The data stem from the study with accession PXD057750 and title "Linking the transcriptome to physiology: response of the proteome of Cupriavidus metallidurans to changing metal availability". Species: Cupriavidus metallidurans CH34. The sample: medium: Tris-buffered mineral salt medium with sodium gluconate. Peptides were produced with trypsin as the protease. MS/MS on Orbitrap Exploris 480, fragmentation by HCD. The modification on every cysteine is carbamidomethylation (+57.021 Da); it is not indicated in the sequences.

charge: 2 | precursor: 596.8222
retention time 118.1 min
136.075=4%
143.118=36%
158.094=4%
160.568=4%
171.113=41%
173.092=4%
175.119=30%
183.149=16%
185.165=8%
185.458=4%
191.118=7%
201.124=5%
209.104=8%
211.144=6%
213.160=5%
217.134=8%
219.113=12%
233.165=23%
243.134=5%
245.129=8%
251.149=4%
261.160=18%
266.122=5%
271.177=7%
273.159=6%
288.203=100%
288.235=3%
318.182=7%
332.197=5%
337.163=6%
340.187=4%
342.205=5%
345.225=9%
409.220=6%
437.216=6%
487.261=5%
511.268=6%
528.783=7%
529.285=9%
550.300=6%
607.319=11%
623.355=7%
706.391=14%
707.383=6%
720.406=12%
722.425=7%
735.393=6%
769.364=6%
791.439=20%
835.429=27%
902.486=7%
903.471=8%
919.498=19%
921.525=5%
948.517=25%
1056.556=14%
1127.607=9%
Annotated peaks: 158.094 [y(1)-NH3], 175.119 [y(1)], 217.134 [a(2)], 245.129 [b(2)], 340.187 [internal PLE], 342.205 [internal LEV], 345.225 [y(3)], 409.220 [y(7)-H2O^2], 487.261 [b(4)], 607.319 [y(5)], 706.391 [y(6)], 835.429 [y(7)], 948.517 [y(8)]
Match: FPLEVFDAVR
Confidence in the match: very high, 99%
Modifications: none; Chemical formula: C57H85N13O15; Calculated monoisotopic mass: 1191.6288 Da; Precursor error: +0.9 ppm; Cleavages seen: 6 of 9; Source protein: NADH-depentdent flavin oxidoreductase (Rmet_4859, Q1LDQ5); Location: 210-219; Species: Cupriavidus metallidurans; Precursor neutral mass: 1191.630 Da; Residues the ladder does not order: F1-P2, F6-D7, A8-V9
Likely also present: VAFLVEAHQAGIFDIR, 3+, precursor 595.99. Ions: 171.113 [b(2)], 288.203 [y(2)], 318.182 [b(3)], 550.300 [y(4)], 720.406 [y(6)], 791.439 [y(7)], 919.498 [y(8)], 1056.556 [y(9)]